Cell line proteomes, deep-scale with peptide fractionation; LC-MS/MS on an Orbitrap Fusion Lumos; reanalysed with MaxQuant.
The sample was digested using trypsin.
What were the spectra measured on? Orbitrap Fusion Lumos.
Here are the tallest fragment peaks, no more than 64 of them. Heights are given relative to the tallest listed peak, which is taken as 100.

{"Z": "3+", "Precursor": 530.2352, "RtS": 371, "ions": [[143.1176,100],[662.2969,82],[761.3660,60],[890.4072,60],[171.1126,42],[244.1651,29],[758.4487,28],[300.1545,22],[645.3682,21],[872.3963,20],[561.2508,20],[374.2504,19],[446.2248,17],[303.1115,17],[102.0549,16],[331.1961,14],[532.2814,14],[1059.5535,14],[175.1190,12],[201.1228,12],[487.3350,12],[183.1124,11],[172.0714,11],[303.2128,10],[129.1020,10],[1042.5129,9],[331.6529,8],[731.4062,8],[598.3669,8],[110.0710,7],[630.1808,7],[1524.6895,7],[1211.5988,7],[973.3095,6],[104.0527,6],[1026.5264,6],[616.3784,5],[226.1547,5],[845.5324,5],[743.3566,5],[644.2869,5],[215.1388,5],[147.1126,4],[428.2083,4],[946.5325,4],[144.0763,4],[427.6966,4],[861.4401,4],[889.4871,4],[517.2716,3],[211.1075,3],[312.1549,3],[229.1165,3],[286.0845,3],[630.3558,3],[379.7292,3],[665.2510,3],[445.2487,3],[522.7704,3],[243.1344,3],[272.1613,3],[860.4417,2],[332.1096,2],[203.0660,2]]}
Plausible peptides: {"DDM[Oxidation]HDVEDELAKR": "probable"}
Elemental formula: C63H101N19O27S | Intensity explained: 15% | Observed mass: 1587.684 Da | Order not fixed by the main ion series: D1-M3, H4-D5
Ions assigned:
imm E 102.0549
imm M 104.0527
imm H 110.0710
y1 175.1190
a2 203.0660
y2 303.2128
y3 374.2504
y4 487.3350
y5-H2O 598.3669
y5 616.3784
b5 630.1808
b6-CH4SO 665.2510
y6 731.4062
y7 860.4417
b8 973.3095
y10 1211.5988